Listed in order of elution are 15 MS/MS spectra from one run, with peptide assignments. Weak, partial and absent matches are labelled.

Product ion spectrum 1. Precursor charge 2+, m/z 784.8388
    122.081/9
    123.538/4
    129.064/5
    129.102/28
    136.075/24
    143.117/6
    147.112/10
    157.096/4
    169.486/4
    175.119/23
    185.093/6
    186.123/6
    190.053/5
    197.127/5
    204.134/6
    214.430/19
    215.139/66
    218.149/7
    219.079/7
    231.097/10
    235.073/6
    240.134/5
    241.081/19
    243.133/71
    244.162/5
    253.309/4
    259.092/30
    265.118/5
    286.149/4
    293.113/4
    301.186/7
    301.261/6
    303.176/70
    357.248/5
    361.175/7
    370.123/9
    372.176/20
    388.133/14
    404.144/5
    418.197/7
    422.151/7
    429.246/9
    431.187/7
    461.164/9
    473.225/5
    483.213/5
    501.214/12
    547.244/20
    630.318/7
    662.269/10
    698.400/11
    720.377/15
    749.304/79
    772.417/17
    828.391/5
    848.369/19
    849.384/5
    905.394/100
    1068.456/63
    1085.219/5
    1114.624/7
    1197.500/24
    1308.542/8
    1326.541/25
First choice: unidentified

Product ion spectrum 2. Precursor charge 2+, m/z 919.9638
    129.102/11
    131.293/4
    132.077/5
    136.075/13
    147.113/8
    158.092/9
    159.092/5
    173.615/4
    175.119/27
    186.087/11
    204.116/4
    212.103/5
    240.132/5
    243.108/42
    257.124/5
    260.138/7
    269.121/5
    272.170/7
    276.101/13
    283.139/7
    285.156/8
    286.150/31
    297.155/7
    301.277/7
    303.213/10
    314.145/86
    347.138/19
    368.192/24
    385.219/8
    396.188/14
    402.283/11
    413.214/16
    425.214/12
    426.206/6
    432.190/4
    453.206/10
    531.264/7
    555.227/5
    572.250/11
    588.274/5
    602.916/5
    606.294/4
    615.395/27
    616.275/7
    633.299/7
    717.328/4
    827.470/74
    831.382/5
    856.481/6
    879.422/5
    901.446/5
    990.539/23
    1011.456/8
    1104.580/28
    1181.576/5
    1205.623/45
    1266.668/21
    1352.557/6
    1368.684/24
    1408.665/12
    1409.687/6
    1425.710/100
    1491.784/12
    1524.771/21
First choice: GANAVGYTNYPDNVVKR picked at isotope +1
Conf.: 0.99
PTMs: none
Calculated monoisotopic mass: 1836.9119 Da
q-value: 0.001
Residues the ladder does not order: G1-N3, P11-D12, N13-V14
Identified fragments: y1 = 175.119, y2 = 303.213, y3 = 402.283, y5 = 615.395, y7 = 827.470, y8 = 990.539, y9 = 1104.580, y10 = 1205.623, y11 = 1368.684, y12 = 1425.710, y13 = 1524.771, b3 = 243.108, b4 = 314.145, b5 = 413.214, b7 = 633.299, b10 = 1011.456, y1-NH3 = 158.092, b5-NH3 = 396.188, b6-NH3 = 453.206, b7-NH3 = 616.275, b8-NH3 = 717.328, a4 = 286.150, a5 = 385.219, int(AN) = 186.087, int(ANA) = 257.124, int(NAV) = 285.156, Imm-Y = 136.075

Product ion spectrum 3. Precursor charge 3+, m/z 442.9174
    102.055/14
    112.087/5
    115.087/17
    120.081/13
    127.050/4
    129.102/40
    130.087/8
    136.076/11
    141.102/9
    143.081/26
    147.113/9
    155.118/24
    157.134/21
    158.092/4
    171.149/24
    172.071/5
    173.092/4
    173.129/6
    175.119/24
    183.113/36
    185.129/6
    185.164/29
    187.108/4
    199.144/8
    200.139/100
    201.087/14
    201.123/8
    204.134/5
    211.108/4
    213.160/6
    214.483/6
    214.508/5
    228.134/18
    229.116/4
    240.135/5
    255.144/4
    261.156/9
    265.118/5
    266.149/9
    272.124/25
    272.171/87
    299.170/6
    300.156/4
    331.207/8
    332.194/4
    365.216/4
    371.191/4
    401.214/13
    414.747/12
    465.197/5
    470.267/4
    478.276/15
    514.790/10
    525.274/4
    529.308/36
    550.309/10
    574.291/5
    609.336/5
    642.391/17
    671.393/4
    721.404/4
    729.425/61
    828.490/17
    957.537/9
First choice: NLAAEVSVK[+14.0157]EPR
Conf.: 0.35
Other contenders: something unlisted (confidence 0.65)
Identified fragments: y1 = 175.119, y2 = 272.171, y3 = 401.214, y5 = 642.391, y6 = 729.425, y6++ = 365.216, y7 = 828.490, y7++ = 414.747, y8 = 957.537, y9++ = 514.790, y10++ = 550.309, b2 = 228.134, b3 = 299.170, y1-NH3 = 158.092, y2-NH3 = 255.144, y8-H2O++ = 470.267, b2-NH3 = 211.108, a2 = 200.139, int(AA-CO) = 115.087, int(AA) = 143.081, int(LA-CO) = 157.134, int(AE-CO) = 173.092, int(LA) = 185.129, int(VS) = 187.108, int(AE) = 201.087, int(EV-CO) = 201.123, int(EV) = 229.116, int(AAE) = 272.124, int(AEV) = 300.156, int(AAEV) = 371.191, Imm-E = 102.055, Imm-R-NH3 = 112.087

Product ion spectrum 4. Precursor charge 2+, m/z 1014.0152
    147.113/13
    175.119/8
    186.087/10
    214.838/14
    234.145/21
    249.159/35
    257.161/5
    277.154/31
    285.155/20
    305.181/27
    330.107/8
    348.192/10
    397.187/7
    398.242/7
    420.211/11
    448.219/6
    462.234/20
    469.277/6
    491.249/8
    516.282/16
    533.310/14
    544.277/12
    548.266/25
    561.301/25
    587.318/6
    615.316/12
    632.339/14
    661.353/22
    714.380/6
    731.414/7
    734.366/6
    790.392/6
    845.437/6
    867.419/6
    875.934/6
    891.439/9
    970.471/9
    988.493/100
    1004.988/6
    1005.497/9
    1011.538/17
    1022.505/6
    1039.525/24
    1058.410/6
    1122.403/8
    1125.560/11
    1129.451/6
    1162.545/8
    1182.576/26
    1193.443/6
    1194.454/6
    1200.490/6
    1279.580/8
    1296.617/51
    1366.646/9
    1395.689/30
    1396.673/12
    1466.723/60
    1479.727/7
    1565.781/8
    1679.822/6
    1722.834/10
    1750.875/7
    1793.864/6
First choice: none found

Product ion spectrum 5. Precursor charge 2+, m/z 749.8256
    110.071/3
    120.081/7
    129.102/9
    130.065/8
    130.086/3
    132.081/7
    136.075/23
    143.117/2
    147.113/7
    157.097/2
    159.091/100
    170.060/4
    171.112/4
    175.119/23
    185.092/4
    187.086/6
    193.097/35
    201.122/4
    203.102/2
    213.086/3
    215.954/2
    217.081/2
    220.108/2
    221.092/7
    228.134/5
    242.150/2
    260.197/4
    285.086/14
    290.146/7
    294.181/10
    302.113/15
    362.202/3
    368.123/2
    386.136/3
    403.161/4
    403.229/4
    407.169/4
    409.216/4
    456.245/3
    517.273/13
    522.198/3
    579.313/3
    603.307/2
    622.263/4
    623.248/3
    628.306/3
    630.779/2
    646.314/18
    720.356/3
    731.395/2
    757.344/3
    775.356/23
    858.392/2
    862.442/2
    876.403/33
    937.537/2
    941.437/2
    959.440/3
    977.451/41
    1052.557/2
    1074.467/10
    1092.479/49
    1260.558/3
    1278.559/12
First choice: unassigned

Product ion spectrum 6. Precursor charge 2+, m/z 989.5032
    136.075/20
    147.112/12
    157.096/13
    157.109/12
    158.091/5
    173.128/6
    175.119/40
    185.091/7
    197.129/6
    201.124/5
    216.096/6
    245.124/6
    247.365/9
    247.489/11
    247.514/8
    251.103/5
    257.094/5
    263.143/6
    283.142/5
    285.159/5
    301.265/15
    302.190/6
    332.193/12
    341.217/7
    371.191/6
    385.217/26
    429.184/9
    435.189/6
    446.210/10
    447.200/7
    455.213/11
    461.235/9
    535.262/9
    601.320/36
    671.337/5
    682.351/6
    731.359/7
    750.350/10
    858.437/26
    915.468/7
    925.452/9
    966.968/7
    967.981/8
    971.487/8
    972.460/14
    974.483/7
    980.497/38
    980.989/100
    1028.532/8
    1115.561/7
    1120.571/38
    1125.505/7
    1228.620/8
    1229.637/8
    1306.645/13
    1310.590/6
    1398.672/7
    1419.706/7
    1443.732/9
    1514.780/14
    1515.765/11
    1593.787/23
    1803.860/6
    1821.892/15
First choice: RVESSLGEGLSLSQAW[+15.9949]SR
Conf.: 0.75
Other contenders: something unlisted (confidence 0.25)
Identified fragments: y1 = 175.119, y4 = 535.262, y6 = 750.350, y10 = 1120.571, y12 = 1306.645, y13 = 1419.706, y15 = 1593.787, y17 = 1821.892, b3 = 385.217, b8 = 858.437, b9 = 915.468, b10 = 1028.532, b11 = 1115.561, b14 = 1443.732, b15 = 1514.780, b17 = 1803.860, y1-H2O = 157.109, y1-NH3 = 158.091, y2-NH3 = 245.124, y3-H2O = 446.210, y3-NH3 = 447.200, precursor-H2O++ = 980.497, precursor-NH3++ = 980.989, int(SL-CO) = 173.128, int(SL) = 201.124, int(SQ) = 216.096

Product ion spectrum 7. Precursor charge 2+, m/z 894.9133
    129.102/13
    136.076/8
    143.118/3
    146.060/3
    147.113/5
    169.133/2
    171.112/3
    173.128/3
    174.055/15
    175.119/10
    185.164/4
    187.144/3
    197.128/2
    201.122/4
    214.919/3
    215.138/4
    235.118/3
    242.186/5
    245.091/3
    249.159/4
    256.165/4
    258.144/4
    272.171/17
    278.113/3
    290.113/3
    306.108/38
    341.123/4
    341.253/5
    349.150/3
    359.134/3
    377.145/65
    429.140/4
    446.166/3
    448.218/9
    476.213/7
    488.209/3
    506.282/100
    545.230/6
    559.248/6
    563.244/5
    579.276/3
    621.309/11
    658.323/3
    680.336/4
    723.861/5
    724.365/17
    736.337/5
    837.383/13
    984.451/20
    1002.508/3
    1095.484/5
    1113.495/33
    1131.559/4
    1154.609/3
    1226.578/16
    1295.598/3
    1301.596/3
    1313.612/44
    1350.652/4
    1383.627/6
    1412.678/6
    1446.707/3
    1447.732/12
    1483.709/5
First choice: SW[+31.9898]AVSIEFTDDPHPR
Conf.: 0.90
PTMs: dioxidation on W2
Calculated monoisotopic mass: 1787.8115 Da
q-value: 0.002
Residues the ladder does not order: S1-W2, P12-H13
Identified fragments: y1 = 175.119, y2 = 272.171, y4 = 506.282, y5 = 621.309, y6 = 736.337, y7 = 837.383, y8 = 984.451, y9 = 1113.495, y10 = 1226.578, y11 = 1313.612, y12 = 1412.678, y13 = 1483.709, b2 = 306.108, b3 = 377.145, b4 = 476.213, b5 = 563.244, y9-H2O = 1095.484, y11-H2O = 1295.598, b3-H2O = 359.134, b5-H2O = 545.230, b6-H2O = 658.323, a2 = 278.113, a3 = 349.150, a4 = 448.218, int(AV-CO) = 143.118, int(AV) = 171.112, int(SI-CO) = 173.128, int(SI) = 201.122, int(PH) = 235.118, int(AVS) = 258.144, int(W[+31.9898]A) = 290.113

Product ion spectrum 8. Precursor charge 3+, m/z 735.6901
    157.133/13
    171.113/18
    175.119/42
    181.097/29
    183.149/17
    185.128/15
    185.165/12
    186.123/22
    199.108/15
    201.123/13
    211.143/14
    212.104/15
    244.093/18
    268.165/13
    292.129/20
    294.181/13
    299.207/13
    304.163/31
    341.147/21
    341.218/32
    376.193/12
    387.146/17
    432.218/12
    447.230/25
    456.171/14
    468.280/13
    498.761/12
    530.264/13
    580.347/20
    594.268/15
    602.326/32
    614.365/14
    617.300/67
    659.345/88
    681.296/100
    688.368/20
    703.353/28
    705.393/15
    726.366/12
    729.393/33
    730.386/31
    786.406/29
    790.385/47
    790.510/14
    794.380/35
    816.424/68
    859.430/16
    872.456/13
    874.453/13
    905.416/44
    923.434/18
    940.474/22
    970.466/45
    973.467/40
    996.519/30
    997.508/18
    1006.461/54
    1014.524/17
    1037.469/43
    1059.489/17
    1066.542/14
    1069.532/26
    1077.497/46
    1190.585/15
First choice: GKIW[+15.9949]LDPNEVNEISM[+15.9949]ANSR
Conf.: 0.75
Other contenders: something unlisted (confidence 0.25)
Identified fragments: y1 = 175.119, y3 = 376.193, y4 = 447.230, y5 = 594.268, y6 = 681.296, y7 = 794.380, y9 = 1037.469, b2 = 186.123, b3 = 299.207, b5 = 614.365, b6 = 729.393, b9 = 1069.532, y5-CH4SO = 530.264, y6-CH4SO = 617.300, y7-CH4SO = 730.386, y8-CH4SO = 859.430, y8-H2O = 905.416, y9-CH4SO = 973.467, int(PNE) = 341.147, int(DPNE) = 456.171

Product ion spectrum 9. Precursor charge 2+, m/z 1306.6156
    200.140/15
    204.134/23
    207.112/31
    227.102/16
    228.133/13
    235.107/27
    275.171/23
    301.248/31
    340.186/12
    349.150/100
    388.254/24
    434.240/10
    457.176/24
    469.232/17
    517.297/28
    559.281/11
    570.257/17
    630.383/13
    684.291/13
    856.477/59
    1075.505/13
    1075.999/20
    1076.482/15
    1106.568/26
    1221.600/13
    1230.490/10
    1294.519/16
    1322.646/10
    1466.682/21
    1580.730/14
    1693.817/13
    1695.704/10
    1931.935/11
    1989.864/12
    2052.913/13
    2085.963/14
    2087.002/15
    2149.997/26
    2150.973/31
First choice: AYNLPPM[+15.9949]DLNGSTDSYPEIELAGK picked at isotope +1
Conf.: 0.85
Other contenders: AYNLPP[+15.9949]MDLNGSTDSYPEIELAGK picked at isotope +1 (confidence 0.15)
Same sequence; the site is what is uncertain.
PTMs: oxidation on M7
Calculated monoisotopic mass: 2610.2159 Da
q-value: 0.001
Residues the ladder does not order: A1-Y2, P6-D8, G11-S12, S15-Y16, P17-E18, G23-K24
Identified fragments for the leading candidate: y2 = 204.134, y3 = 275.171, y4 = 388.254, y5 = 517.297, y6 = 630.383, y8 = 856.477, y10 = 1106.568, y11 = 1221.600, y12 = 1322.646, y14 = 1466.682, y15 = 1580.730, y16 = 1693.817, y19 = 2052.913, y20 = 2149.997, y20++ = 1075.505, b2 = 235.107, b3 = 349.150, b5 = 559.281, a2 = 207.112, int(NL-CO) = 200.140, int(PE) = 227.102, int(NL) = 228.133, int(PEI) = 340.186, int(PPM[+15.9949]D) = 457.176, int(PPM[+15.9949]DL) = 570.257, y20++ isotope = 1075.999

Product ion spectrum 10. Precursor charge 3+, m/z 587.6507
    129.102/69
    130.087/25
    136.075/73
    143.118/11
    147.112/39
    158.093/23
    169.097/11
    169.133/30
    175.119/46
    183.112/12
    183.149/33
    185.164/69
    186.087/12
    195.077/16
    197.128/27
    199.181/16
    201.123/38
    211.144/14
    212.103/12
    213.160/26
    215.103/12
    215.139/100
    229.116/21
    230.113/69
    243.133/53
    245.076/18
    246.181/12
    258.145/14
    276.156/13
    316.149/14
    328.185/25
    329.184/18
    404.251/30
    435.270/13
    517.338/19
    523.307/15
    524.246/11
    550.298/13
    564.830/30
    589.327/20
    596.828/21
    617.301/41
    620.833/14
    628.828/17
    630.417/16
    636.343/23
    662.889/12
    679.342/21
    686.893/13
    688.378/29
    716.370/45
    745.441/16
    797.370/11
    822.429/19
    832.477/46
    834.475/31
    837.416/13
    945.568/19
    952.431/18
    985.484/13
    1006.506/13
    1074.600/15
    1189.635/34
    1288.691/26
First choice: LETQVDELSDLIKEK picked at isotope +1
Conf.: 0.99
PTMs: none
Calculated monoisotopic mass: 1758.9251 Da
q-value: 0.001
Residues the ladder does not order: L1-E2, T3-Q4
Identified fragments: y1 = 147.112, y2 = 276.156, y3 = 404.251, y4 = 517.338, y5 = 630.417, y6 = 745.441, y7 = 832.477, y8 = 945.568, y9 = 1074.600, y10 = 1189.635, y11 = 1288.691, b2 = 243.133, y1-H2O = 129.102, y1-NH3 = 130.087, y2-H2O = 258.145, y11-NH3++ = 636.343, b7-H2O = 797.370, a2 = 215.139, int(LSD) = 316.149, int(TQV) = 329.184

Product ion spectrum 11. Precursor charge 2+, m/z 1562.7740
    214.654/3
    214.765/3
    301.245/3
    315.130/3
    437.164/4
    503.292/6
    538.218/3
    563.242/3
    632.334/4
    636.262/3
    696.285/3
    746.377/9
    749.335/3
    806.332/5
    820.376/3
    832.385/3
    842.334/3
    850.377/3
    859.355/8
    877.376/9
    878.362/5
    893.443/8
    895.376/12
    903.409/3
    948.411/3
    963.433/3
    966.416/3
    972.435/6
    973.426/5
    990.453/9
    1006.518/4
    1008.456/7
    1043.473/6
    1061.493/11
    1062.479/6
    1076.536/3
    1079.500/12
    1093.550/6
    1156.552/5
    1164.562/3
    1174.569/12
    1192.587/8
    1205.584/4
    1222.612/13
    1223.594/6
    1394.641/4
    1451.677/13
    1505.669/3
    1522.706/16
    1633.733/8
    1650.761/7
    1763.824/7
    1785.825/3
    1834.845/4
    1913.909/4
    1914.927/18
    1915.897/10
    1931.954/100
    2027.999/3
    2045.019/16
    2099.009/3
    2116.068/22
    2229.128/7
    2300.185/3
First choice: GTTTGYDQAIALPALQAGGDESLFNENNKK picked at isotope +1
Conf.: 0.99
PTMs: none
Calculated monoisotopic mass: 3122.5156 Da
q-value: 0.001
Residues the ladder does not order: G1-D7, P13-A14, G19-D20, N27-K30
Identified fragments: y4 = 503.292, y5 = 632.334, y6 = 746.377, y7 = 893.443, y8 = 1006.518, y9 = 1093.550, y10 = 1222.612, y12 = 1394.641, y13 = 1451.677, y14 = 1522.706, y15 = 1650.761, y16 = 1763.824, y18 = 1931.954, y19 = 2045.019, y20 = 2116.068, y21 = 2229.128, y22 = 2300.185, b7 = 696.285, b9 = 895.376, b10 = 1008.456, b11 = 1079.500, b12 = 1192.587, y9-NH3 = 1076.536, y10-NH3 = 1205.584, y14-NH3 = 1505.669, y15-NH3 = 1633.733, y18-H2O = 1913.909, y18-NH3 = 1914.927, y19-NH3 = 2027.999, y20-NH3 = 2099.009, b6-H2O = 563.242, b8-H2O = 806.332, b9-H2O = 877.376, b9-NH3 = 878.362, b10-H2O = 990.453, b11-H2O = 1061.493, b11-NH3 = 1062.479, b12-H2O = 1174.569, int(DQA) = 315.130, int(TGYD) = 437.164

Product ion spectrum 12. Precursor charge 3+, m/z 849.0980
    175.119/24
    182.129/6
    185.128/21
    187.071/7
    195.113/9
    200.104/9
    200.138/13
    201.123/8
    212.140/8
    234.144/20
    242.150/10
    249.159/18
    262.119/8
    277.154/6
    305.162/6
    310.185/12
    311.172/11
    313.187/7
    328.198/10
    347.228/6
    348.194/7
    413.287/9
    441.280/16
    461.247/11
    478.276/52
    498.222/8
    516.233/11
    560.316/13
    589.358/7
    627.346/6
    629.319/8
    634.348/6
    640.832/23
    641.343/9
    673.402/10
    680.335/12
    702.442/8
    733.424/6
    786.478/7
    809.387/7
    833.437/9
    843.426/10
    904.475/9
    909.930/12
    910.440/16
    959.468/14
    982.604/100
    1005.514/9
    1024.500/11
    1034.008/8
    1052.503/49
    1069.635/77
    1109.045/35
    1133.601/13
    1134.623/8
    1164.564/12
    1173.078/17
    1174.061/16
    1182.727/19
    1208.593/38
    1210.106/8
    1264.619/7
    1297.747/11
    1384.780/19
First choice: KAQLGEVFEFDRTTLESDGVFR picked at isotope +1
Conf.: 0.99
PTMs: none
Calculated monoisotopic mass: 2543.2656 Da
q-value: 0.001
Residues the ladder does not order: G5-E6, F8-D11, R12-E16, S17-D18, G19-F21
Identified fragments: y1 = 175.119, y4 = 478.276, y6 = 680.335, y11++ = 640.832, y15++ = 909.930, y16++ = 959.468, y18++ = 1052.503, y19++ = 1109.045, y20++ = 1173.078, y21++ = 1208.593, b2 = 200.138, b3 = 328.198, b4 = 441.280, b6 = 627.346, b11 = 1264.619, b18++ = 1034.008, y2-NH3 = 305.162, y4-NH3 = 461.247, y20-NH3++ = 1164.564, b2-H2O = 182.129, b3-H2O = 310.185, b3-NH3 = 311.172, b4-H2O++ = 212.140, a4 = 413.287, int(GE) = 187.071, int(AQ) = 200.104, int(QL) = 242.150, int(AQL) = 313.187, y15++ isotope = 910.440

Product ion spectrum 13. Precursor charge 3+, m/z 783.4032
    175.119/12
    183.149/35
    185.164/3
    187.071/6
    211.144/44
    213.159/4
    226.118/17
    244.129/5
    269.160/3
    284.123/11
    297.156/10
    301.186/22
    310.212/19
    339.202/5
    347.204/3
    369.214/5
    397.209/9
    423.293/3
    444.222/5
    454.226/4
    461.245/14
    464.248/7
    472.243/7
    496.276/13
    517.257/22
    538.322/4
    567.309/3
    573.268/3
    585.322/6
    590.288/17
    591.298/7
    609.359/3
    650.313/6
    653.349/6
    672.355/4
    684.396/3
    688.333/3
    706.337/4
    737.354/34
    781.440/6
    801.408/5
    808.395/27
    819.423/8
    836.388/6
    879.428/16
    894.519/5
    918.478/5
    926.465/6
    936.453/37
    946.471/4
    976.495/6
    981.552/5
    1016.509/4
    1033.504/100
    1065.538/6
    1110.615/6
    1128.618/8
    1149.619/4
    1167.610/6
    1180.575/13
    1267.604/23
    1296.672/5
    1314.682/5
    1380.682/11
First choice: GEPLVLDDKLSFPGAAFENTAR picked at isotope +1
Conf.: 0.99
PTMs: none
Calculated monoisotopic mass: 2346.1856 Da
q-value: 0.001
Residues the ladder does not order: G1-E2, D7-K9, T20-A21
Identified fragments: y1 = 175.119, y3 = 347.204, y4 = 461.245, y5 = 590.288, y6 = 737.354, y7 = 808.395, y8 = 879.428, y9 = 936.453, y10 = 1033.504, y10++ = 517.257, y11 = 1180.575, y12 = 1267.604, y13 = 1380.682, y17++ = 926.465, b2 = 187.071, b3 = 284.123, b4 = 397.209, b5 = 496.276, b6 = 609.359, b11 = 1167.610, b12 = 1314.682, y4-NH3 = 444.222, y5-NH3 = 573.268, b11-H2O = 1149.619, b12-H2O = 1296.672, a4 = 369.214, int(PL-CO) = 183.149, int(LV-CO) = 185.164, int(PL) = 211.144, int(LV) = 213.159, int(PGA) = 226.118, int(DK) = 244.129, int(PGAA) = 297.156, int(PLV) = 310.212, int(PLVL) = 423.293, int(LDDK) = 472.243, int(PLVLD) = 538.322, int(PLVLDD) = 653.349

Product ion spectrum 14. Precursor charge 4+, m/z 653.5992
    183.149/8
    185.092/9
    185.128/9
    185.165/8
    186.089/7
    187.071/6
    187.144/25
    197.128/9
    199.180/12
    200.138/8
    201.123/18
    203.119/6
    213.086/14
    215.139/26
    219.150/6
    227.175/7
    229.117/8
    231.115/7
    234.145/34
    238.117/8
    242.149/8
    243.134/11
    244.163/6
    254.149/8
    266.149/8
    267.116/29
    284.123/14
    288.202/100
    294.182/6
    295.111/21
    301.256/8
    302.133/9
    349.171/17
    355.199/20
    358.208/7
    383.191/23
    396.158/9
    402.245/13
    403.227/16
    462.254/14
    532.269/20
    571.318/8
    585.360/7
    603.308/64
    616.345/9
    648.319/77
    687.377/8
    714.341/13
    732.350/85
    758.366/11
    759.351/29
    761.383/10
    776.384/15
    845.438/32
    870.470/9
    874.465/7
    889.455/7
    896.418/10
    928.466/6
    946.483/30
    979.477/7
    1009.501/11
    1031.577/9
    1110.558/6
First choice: M[+15.9949]FTSGDKILTKVDLVTIEAEDIR picked at isotope +1
Conf.: 0.99
PTMs: oxidation on M1
Calculated monoisotopic mass: 2609.3622 Da
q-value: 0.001
Residues the ladder does not order: M1-F2, S4-I8, K11-V15, I22-R23
Identified fragments: y2 = 288.202, y3 = 403.227, y4 = 532.269, y5 = 603.308, y6 = 732.350, y7 = 845.438, y8 = 946.483, b2 = 295.111, b3 = 396.158, b8 = 896.418, b9 = 1009.501, b10 = 1110.558, y6-H2O = 714.341, y8-H2O = 928.466, b2-CH4SO = 231.115, b16-H2O++ = 874.465, a2 = 267.116, int(LT-CO) = 187.144, int(LT-H2O) = 197.128, int(IL-CO) = 199.180, int(VT) = 201.123, int(LT) = 215.139, int(IL) = 227.175, int(DL) = 229.117, int(IE) = 243.134

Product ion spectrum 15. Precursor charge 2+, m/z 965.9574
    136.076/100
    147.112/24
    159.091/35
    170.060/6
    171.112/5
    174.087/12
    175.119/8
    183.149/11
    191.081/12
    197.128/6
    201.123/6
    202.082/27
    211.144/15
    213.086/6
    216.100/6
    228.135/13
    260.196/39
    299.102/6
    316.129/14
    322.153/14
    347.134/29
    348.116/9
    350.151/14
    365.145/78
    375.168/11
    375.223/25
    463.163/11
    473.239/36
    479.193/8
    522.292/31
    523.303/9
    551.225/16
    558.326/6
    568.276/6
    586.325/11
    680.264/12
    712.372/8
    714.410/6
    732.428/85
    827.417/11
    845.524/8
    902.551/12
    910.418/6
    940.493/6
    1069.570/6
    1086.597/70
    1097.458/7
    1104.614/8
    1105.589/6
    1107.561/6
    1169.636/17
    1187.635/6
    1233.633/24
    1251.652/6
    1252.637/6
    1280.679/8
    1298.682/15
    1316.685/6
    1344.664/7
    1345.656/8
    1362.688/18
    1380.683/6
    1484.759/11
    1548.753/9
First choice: NSYWEM[+15.9949]W[+15.9949]GLPLFDIK
Conf.: 0.35
Other contenders: NSYWEM[+15.9949]W[+15.9949]GLPLFDLK (confidence 0.35); something unlisted (confidence 0.30)
I/L variants: identical fragment masses.
Identified fragments for the leading candidate: y1 = 147.112, y2 = 260.196, y3 = 375.223, y4 = 522.292, y6 = 732.428, y9 = 1104.614, y10 = 1251.652, y11 = 1380.683, b2 = 202.082, b3 = 365.145, b4 = 551.225, b5 = 680.264, y6-H2O = 714.410, y9-H2O = 1086.597, y10-H2O = 1233.633, y11-CH4SO = 1316.685, y12-H2O = 1548.753, b3-H2O = 347.134, b3-NH3 = 348.116, a2 = 174.087, int(GL) = 171.112, int(LP-CO) = 183.149, int(LP) = 211.144, int(WE) = 316.129, int(YW-CO) = 322.153, int(YW) = 350.151, int(WEM[+15.9949]) = 463.163, int(PLFD) = 473.239, int(YWE) = 479.193, int(PLFDI) = 586.325, Imm-Y = 136.076, Imm-W = 159.091

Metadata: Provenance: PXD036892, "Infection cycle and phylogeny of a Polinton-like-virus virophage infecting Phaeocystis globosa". The study isolates and characterises a virophage (PgVV-14T) that co-infects the alga Phaeocystis globosa together with the giant virus PgV-14T. Proteomics was done on purified viral particles, a virophage-only lysate, and infected versus control cells at early, middle and late infection (4, 6 and 8 h). The sample: method: Q Exactive HF. The protein sample was treated with trypsin for digestion. Frag. method: HCD.